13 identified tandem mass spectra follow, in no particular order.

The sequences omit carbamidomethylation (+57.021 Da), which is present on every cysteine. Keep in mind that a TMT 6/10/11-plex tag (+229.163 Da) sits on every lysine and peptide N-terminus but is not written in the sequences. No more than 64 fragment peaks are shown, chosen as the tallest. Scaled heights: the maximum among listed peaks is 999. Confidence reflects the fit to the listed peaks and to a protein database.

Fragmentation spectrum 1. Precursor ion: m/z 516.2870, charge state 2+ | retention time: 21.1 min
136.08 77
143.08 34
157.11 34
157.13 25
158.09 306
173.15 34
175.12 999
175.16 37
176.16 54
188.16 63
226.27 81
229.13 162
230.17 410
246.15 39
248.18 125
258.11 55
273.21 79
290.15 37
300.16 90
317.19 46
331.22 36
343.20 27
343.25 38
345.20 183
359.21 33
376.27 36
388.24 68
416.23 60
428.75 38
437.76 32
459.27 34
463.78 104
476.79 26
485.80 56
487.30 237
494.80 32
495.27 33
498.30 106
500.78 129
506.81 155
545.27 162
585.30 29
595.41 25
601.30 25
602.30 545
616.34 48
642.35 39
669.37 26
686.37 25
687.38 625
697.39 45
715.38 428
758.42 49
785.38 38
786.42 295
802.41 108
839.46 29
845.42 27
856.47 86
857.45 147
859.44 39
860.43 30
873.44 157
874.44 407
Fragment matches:
y1 +R	175.12
y2 +A	246.15
y3 +A	317.19
y5 +GL	487.30
y6 +E	616.34
y7 +A	687.38
b1 +D	345.20
b2 +A	416.23
b3 +E	545.27
b4 +G	602.30
b5 +L	715.38
b6 +A	786.42
b7 +A	857.45
y1-H2O	157.11
y1-NH3	158.09
y2-NH3	229.13
y3-NH3	300.16
y7-H2O	669.37
a2	388.24
a6	758.42
int AA	143.08
int AEG	258.11
whole tag	230.17
Possible identities:
  DAEGLAAR, 99%
Mods: only the fixed ones | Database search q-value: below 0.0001

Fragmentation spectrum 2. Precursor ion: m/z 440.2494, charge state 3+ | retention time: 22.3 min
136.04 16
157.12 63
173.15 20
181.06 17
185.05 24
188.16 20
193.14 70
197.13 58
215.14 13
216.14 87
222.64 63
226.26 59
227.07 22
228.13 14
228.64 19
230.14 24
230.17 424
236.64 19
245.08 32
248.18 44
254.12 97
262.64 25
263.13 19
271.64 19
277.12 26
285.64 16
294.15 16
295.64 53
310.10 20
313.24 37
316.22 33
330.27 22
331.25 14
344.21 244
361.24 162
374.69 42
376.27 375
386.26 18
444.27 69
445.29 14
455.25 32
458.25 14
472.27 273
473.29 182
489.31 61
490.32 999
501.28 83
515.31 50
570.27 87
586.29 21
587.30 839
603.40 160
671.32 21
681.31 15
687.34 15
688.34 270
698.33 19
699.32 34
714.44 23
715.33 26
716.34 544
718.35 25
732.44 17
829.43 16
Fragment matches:
y1 +K	376.27
y2 +N	490.32
y3 +I	603.40
y4 +E	732.44
b1 +N	344.21
b2 +Q	472.27
b3 +D	587.30
b4 +E	716.34
b5 +I	829.43
y2-NH3	473.29
y4-H2O	714.44
b2-NH3	455.25
b3-NH3	570.27
b4-H2O	698.33
b4-NH3	699.32
a1	316.22
a2	444.27
a4	688.34
int DE-H2O	227.07
int DE	245.08
whole tag	230.17
Possible identities:
  NQDEINK, 99%
Mods: only the fixed ones | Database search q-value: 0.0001

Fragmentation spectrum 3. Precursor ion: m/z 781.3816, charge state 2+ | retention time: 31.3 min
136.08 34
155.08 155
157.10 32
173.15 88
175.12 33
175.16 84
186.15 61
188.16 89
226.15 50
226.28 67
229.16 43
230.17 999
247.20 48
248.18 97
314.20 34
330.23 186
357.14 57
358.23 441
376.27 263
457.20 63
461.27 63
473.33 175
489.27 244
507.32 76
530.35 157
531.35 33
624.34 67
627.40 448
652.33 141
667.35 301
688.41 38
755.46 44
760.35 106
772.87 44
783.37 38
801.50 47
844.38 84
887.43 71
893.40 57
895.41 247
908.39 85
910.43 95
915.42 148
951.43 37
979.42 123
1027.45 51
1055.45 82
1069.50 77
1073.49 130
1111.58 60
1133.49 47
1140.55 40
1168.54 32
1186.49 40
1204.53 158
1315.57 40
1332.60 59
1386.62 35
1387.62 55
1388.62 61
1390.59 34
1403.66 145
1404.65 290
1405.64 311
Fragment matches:
y1 +K	376.27
y2 +M	507.32
y3 +C	667.35
y5 +QD	910.43
y6 +Y	1073.49
y7 +M	1204.53
b1 +Q	358.23
b2 +M	489.27
b3 +Y	652.33
b5 +QD	895.41
b6 +C	1055.45
b7 +M	1186.49
y5-NH3	893.40
a1	330.23
a2	461.27
a3	624.34
a6	1027.45
prec-NH3^2+	772.87
immonium Y	136.08
whole tag	230.17
Possible identities:
  QMYQDCMK, 99%
Mods: only the fixed ones | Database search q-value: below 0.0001

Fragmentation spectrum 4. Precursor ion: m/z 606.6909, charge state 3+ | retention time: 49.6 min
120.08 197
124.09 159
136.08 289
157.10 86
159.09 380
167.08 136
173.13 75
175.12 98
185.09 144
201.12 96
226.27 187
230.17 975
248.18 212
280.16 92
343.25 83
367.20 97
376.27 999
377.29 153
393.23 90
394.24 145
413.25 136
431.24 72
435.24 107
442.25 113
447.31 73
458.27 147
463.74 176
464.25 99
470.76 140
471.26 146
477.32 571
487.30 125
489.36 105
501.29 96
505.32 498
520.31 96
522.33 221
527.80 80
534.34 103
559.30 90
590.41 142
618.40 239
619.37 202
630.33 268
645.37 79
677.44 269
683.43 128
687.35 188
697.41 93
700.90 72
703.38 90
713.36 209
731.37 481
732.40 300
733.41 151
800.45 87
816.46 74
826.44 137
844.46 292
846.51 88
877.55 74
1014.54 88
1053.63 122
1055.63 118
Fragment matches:
y1 +K	376.27
y2 +T	477.32
y3 +I	590.41
y4 +S	677.44
y6 +SL	877.55
b3 +AEA	501.29
b4 +E	630.33
b5 +T	731.37
b6 +L	844.46
b5-H2O	713.36
b6-H2O	826.44
a5	703.38
a6	816.46
whole tag	230.17
Possible identities:
  AEAETLPSLSITK, 99%
Mods: only the fixed ones | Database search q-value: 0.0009

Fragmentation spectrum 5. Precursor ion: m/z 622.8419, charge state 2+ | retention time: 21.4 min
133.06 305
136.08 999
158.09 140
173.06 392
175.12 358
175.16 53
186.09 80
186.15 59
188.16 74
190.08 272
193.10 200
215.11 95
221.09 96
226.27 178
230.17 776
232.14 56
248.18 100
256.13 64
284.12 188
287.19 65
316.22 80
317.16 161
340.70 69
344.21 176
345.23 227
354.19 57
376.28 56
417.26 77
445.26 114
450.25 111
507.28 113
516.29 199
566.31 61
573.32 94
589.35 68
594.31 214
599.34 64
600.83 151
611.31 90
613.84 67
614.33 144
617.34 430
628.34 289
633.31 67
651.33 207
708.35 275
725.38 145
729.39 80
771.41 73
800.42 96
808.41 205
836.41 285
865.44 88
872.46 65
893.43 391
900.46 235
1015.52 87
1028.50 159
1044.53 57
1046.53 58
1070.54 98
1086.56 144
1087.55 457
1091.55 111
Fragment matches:
y1 +R	175.12
y2 +G	232.14
y3 +L	345.23
y6 +PGE	628.34
y8 +AT	800.42
b1 +N	344.21
b2 +T	445.26
b3 +A	516.29
b4 +T	617.34
b6 +PG	771.41
b7 +E	900.46
y1-NH3	158.09
y2-NH3	215.11
y6-NH3	611.31
b4-H2O	599.34
a1	316.22
a2	417.26
a4	589.35
a7	872.46
prec-H2O^2+	613.84
prec-NH3^2+	614.33
int TPG	256.13
int PGE	284.12
whole tag	230.17
Possible identities:
  NTATPGELGR, 99%
Mods: only the fixed ones | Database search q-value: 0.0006

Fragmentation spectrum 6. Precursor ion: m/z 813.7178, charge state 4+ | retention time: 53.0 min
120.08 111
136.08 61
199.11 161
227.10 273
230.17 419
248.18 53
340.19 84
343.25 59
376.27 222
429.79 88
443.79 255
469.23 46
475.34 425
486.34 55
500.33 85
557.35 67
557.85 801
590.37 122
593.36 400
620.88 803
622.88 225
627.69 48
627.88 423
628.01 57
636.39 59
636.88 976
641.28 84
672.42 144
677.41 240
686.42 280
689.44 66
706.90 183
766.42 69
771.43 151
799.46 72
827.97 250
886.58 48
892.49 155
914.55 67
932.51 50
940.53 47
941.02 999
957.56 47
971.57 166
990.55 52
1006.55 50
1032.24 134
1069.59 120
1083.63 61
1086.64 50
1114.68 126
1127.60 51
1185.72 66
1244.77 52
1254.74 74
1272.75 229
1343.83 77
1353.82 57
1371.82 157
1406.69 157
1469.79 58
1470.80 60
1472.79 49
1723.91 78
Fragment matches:
y1 +K	376.27
y2 +V	475.34
y3 +D	590.37
y4 +V	689.44
y6 +PQ	914.55
y7 +G	971.57
y9^2+ +LR	620.88
y11^2+ +GD	706.90
y12^2+ +E	771.43
y13^2+ +L	827.97
y14^2+ +E	892.49
y15^2+ +P	941.02
y15^3+	627.69
y16^2+ +V	990.55
y18^2+ +AS	1069.59
b1 +L	343.25
b4 +KGE	886.58
b4^2+	443.79
b5^2+ +I	500.33
b6 +D	1114.68
b6^2+	557.85
b7 +A	1185.72
b7^2+	593.36
b8 +S	1272.75
b8^2+	636.88
b9 +V	1371.82
b9^2+	686.42
b11^2+ +PE	799.46
b15^2+	1006.55
y4-NH3	672.42
y15-NH3^2+	932.51
b8-H2O	1254.74
b8-H2O^2+	627.88
b9-H2O	1353.82
b9-H2O^2+	677.41
b14-NH3^2+	940.53
a9	1343.83
int PE-CO	199.11
int PE	227.10
int PEL	340.19
int PELE	469.23
int PELEGD	641.28
whole tag	230.17
Possible identities:
  LKGEIDASVPELEGDLRGPQVDVK, 99%
Mods: only the fixed ones | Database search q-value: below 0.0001

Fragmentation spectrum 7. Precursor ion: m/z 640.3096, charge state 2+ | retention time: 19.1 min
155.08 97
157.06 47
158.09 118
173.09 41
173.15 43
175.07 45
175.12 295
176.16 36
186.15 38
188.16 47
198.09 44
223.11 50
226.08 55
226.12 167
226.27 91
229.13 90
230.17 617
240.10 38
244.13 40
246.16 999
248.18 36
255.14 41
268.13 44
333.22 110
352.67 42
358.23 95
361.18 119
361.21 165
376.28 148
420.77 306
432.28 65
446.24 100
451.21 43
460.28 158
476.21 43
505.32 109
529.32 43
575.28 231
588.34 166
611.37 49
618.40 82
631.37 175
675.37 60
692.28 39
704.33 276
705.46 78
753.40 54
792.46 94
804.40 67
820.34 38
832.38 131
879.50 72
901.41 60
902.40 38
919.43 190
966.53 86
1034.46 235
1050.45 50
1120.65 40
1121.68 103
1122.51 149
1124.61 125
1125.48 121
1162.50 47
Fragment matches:
y1 +R	175.12
y2 +A	246.16
y3 +D	361.18
y4 +D	476.21
y6 +SE	692.28
y7 +Q	820.34
b1 +M	361.21
b2 +V	460.28
b3 +Q	588.34
b4 +S	675.37
b5 +E	804.40
b6 +D	919.43
b7 +D	1034.46
y1-NH3	158.09
y2-NH3	229.13
y8-H2O^2+	451.21
b6-NH3	902.40
a1	333.22
a2	432.28
whole tag	230.17
Possible identities:
  MVQSEDDAR, 99%
Mods: only the fixed ones | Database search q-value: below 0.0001

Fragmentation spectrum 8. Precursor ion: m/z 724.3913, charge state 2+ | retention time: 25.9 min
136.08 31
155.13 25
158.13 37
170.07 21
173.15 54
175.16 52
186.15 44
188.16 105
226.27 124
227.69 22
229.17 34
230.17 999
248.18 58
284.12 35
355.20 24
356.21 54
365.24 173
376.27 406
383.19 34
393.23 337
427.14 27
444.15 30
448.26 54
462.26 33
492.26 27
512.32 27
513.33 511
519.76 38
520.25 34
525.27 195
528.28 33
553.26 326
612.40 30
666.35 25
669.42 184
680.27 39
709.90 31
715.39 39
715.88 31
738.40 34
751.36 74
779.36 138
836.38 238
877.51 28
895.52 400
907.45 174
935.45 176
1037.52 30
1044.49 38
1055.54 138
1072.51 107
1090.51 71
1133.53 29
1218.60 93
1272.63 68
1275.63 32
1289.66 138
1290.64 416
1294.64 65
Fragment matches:
y1 +K	376.27
y2 +H	513.33
y3 +V	612.40
y4 +G	669.42
y6 +PE	895.52
y6^2+	448.26
y7 +C	1055.54
y7^2+	528.28
b1 +Y	393.23
b2 +C	553.26
b4 +PE	779.36
b5 +G	836.38
b6 +V	935.45
b7 +H	1072.51
y6-H2O	877.51
y7-NH3^2+	519.76
a1	365.24
a2	525.27
a4	751.36
a6	907.45
prec-H2O^2+	715.39
prec-NH3^2+	715.88
int PEG	284.12
int PEGV	383.19
immonium Y	136.08
whole tag	230.17
Possible identities:
  YCPEGVHK, 99%
Mods: only the fixed ones | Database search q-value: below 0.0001

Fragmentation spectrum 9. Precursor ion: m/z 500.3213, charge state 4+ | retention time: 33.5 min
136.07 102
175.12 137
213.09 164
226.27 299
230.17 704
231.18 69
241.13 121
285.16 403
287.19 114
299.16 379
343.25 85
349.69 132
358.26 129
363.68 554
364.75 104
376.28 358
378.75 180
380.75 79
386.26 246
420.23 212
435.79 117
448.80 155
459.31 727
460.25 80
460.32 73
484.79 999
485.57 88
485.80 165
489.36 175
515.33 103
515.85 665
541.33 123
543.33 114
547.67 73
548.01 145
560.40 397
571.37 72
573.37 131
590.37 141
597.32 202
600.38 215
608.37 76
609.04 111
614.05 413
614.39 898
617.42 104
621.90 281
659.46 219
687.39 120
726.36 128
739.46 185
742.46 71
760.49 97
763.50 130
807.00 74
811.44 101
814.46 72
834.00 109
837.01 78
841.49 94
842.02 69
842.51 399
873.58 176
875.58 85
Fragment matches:
y1 +K	376.28
y4^2+ +PSK	459.31
y5^2+ +L	515.85
y6^2+ +D	573.37
y7^2+ +P	621.90
y10^2+ +ITR	807.00
y11^3+ +V	571.37
b1 +G	287.19
b2 +V	386.26
b4 +IT	600.38
b5^2+ +R	378.75
b7^2+ +PD	484.79
b8^2+ +L	541.33
b5-NH3	739.46
a2	358.26
whole tag	230.17
Possible identities:
  GVITRPDLPSKK, 99%
Mods: only the fixed ones | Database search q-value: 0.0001

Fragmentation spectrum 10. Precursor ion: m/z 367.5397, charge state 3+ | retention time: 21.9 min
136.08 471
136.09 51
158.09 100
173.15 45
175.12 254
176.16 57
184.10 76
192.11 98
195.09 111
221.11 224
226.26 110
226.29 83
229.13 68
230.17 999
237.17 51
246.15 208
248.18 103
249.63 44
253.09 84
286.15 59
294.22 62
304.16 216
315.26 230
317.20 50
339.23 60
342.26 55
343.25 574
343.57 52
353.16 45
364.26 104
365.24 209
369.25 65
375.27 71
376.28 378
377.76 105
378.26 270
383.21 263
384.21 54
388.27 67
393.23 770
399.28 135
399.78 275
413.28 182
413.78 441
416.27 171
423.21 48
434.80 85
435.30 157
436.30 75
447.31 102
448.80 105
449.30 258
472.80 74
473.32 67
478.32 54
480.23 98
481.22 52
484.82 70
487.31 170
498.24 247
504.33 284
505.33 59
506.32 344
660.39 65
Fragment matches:
y1 +R	175.12
y2 +A	246.15
y3 +H	383.21
y3^2+	192.11
y4 +D	498.24
y4^2+	249.63
b1 +Y	393.23
y1-NH3	158.09
y2-NH3	229.13
y4-H2O	480.23
y4-NH3	481.22
a1	365.24
immonium Y	136.08
whole tag	230.17
Possible identities:
  YPLDHAR, 98%
Mods: only the fixed ones | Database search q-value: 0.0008

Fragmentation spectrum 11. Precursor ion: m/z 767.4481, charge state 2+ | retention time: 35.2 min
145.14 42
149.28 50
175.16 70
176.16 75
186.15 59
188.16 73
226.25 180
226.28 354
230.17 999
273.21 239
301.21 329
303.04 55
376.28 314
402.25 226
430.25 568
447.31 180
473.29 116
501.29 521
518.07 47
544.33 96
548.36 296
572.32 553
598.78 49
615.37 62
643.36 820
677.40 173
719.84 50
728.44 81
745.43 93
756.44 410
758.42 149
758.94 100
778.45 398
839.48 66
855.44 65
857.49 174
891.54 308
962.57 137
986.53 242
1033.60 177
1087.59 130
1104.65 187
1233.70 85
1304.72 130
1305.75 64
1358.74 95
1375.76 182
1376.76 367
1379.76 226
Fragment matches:
y1 +K	376.28
y2 +A	447.31
y3 +T	548.36
y4 +E	677.40
y5 +T	778.45
y6 +L	891.54
y7 +A	962.57
y8 +A	1033.60
y9 +A	1104.65
y10 +E	1233.70
b1 +A	301.21
b2 +E	430.25
b3 +A	501.29
b4 +A	572.32
b5 +A	643.36
b6 +L	756.44
b7 +T	857.49
b8 +E	986.53
b9 +T	1087.59
b7-H2O	839.48
a1	273.21
a2	402.25
a3	473.29
a4	544.33
prec-NH3^2+	758.94
whole tag	230.17
Possible identities:
  AEAAALTETAK, 99%
Mods: only the fixed ones | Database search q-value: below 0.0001

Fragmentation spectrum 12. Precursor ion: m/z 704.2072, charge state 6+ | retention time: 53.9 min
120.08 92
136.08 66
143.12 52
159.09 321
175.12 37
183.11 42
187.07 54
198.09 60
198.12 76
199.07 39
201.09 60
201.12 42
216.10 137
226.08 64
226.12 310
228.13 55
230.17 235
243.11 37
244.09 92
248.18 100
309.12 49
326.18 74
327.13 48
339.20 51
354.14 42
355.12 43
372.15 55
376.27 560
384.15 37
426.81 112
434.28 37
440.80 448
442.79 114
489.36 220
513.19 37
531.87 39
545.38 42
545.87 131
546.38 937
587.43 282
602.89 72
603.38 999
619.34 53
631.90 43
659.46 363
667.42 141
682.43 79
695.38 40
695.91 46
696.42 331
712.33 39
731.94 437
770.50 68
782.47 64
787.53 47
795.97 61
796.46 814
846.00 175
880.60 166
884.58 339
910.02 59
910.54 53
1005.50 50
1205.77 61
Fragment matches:
y1 +K	376.27
y2 +L	489.36
y3 +G	546.38
y4 +L	659.46
y5 +Q	787.53
y6 +P	884.58
y6^2+	442.79
b1 +K	587.43
b4 +PPV	880.60
b4^2+	440.80
b6^2+ +PL	545.87
b7 +D	1205.77
b7^2+	603.38
b8^2+ +W	696.42
b9^2+ +A	731.94
b10^2+ +E	796.46
b11^2+ +V	846.00
b12^2+ +Q	910.02
y5-NH3	770.50
y6-NH3^2+	434.28
int GE	187.07
int QS-H2O	198.09
int PQ-CO	198.12
int AE	201.09
int QS	216.10
int PQ	226.12
int VQ	228.13
int QN	243.11
int DQ	244.09
int PQL	339.20
int DQQ	372.15
int PPVPLD	619.34
int PLDWAE	712.33
immonium W	159.09
whole tag	230.17
Possible identities:
  KPPVPLDWAEVQSQGEETNASDQQNEPQLGLK, 90%
Mods: only the fixed ones | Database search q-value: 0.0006

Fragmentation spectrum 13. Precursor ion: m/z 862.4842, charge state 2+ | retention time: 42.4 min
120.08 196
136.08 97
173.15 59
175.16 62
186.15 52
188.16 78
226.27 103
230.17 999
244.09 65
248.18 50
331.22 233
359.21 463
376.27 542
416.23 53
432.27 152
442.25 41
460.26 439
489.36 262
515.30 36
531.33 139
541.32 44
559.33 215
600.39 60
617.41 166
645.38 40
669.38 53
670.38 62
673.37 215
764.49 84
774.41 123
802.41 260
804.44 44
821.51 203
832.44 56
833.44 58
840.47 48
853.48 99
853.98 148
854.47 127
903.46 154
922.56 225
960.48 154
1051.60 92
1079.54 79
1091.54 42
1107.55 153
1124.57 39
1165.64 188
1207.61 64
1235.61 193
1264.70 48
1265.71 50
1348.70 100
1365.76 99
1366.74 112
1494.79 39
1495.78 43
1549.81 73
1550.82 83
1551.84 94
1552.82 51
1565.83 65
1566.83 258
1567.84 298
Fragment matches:
y1 +K	376.27
y2 +L	489.36
y3 +Q	617.41
y4 +F	764.49
y5 +G	821.51
y6 +T	922.56
y7 +E	1051.60
y8 +N	1165.64
y9 +V	1264.70
y10 +T	1365.76
b1 +E	359.21
b2 +T	460.26
b3 +V	559.33
b4 +N	673.37
b5 +E	802.41
b6 +T	903.46
b7 +G	960.48
b8 +F	1107.55
b9 +Q	1235.61
b10 +L	1348.70
y3-NH3	600.39
b2-H2O	442.25
b3-H2O	541.32
a1	331.22
a2	432.27
a3	531.33
a4	645.38
a5	774.41
a9	1207.61
prec-H2O^2+	853.48
prec-NH3^2+	853.98
int NE	244.09
immonium F	120.08
whole tag	230.17
y9 iso1	1265.71
Possible identities:
  ETVNETGFQLK, 99%
Mods: only the fixed ones | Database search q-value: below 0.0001

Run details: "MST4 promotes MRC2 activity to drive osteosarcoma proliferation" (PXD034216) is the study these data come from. Sample: Homo sapiens. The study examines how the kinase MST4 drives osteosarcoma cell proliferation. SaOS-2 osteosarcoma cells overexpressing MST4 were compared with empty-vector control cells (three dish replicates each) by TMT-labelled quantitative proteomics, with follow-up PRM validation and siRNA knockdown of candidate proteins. Sample details: strain: SaOS-2; material: osteosarcoma cells; tmt mix: MST4 overexpression and empty vector control, three replicates each. Proteins were proteolysed with trypsin. The instrument was Orbitrap Fusion, and the fragmentation method was HCD.